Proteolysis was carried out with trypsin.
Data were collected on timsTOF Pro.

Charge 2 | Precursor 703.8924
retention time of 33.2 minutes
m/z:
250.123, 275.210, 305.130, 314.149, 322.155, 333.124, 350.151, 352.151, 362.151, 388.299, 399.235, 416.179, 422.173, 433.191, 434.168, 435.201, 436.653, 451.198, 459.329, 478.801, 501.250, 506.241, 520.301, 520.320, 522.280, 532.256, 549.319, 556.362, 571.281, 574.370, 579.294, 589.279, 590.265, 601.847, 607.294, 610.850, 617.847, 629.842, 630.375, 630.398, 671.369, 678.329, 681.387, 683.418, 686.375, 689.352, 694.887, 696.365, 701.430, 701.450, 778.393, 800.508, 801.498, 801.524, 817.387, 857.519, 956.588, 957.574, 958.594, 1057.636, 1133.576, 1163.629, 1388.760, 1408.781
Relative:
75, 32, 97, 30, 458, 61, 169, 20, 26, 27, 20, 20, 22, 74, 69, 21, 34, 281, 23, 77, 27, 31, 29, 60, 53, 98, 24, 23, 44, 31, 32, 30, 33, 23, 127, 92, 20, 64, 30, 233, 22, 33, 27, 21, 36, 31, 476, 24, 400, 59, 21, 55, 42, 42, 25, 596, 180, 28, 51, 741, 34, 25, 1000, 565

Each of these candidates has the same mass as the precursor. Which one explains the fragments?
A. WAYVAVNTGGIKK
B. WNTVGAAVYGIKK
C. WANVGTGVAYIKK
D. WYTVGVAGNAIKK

The peptide is WYTVGVAGNAIKK (D). Matched ions (b and y): 3 for A, 4 for B, 3 for C and 14 for D.

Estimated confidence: 99%
Assigned peaks:
275.210 → y2
388.299 → y3
459.329 → y4
630.398 → y6
701.430 → y7
800.508 → y8
857.519 → y9
956.588 → y10
478.801 → y10 2+
1057.636 → y11
610.850 → y12 2+
350.151 → b2
451.198 → b3
607.294 → b5
520.320 → y11-H2O 2+
601.847 → y12-H2O 2+
433.191 → b3-H2O
532.256 → b4-H2O
589.279 → b5-H2O
322.155 → a2
579.294 → a5
694.887 → p-H2O 2+